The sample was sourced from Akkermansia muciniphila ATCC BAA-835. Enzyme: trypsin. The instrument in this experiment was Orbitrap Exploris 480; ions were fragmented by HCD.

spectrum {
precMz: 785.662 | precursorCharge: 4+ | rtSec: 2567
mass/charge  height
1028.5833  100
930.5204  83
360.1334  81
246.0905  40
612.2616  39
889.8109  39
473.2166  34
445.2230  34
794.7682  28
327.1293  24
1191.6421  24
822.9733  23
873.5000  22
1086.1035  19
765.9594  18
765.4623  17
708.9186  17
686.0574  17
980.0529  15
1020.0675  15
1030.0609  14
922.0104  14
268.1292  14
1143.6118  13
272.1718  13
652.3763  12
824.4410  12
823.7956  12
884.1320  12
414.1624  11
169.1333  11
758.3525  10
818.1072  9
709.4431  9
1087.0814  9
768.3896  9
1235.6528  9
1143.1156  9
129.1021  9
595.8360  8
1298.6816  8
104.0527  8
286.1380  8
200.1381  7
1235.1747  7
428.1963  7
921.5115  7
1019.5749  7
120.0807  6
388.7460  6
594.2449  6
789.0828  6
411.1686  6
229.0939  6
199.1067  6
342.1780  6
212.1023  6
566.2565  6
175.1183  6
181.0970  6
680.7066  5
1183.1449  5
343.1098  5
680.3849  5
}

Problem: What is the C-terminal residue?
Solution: Arginine (R)

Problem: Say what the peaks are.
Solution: 175.1183 -> y1 | 388.7460 -> y6²⁺ | 595.8360 -> y10²⁺ | 652.3763 -> y11²⁺ | 708.9186 -> y12²⁺ | 765.4623 -> y13²⁺ | 822.9733 -> y14²⁺ | 873.5000 -> y15²⁺ | 930.5204 -> y16²⁺ | 980.0529 -> y17²⁺ | 1028.5833 -> y18²⁺ | 686.0574 -> y18³⁺ | 1086.1035 -> y19²⁺ | 1143.1156 -> y20²⁺ | 1191.6421 -> y21²⁺ | 794.7682 -> y21³⁺ | 889.8109 -> y24³⁺ | 246.0905 -> b2 | 360.1334 -> b3 | 473.2166 -> b4 | 758.3525 -> b7 | 921.5115 -> y16-H2O²⁺ | 922.0104 -> y16-NH3²⁺ | 1019.5749 -> y18-H2O²⁺ | 1020.0675 -> y18-NH3²⁺ | 343.1098 -> b3-NH3 | 445.2230 -> a4 | 181.0970 -> internal PT-H2O | 199.1067 -> internal PT | 212.1023 -> internal PN | 229.0939 -> internal NN | 268.1292 -> internal PTS-H2O | 286.1380 -> internal PTS | 327.1293 -> internal PND | 342.1780 -> internal NNI | 414.1624 -> internal SPND | 612.2616 -> internal PTSPND | 104.0527 -> immonium M | 120.0807 -> immonium F | 765.9594 -> y13²⁺ M+1 | 1143.6118 -> y20²⁺ M+1

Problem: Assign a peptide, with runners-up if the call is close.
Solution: MNNIPTSPNDPVNTDILLVAEDRIKGFR (99%)

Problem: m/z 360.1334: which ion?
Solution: The ion b3 gives the peak at m/z 360.1334; it corresponds to the first 3 residues (MNN), charge 1+.

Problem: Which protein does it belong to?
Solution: Siroheme decarboxylase (Amuc_0542, B2UP10), residues 1 to 28.

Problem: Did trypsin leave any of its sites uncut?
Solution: Missed sites: 2, after R23 and K25.

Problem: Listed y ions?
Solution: y1, y6, y10, y11, y12, y13, y14, y15, y16, y17, y18, y19, y20, y21 and y24.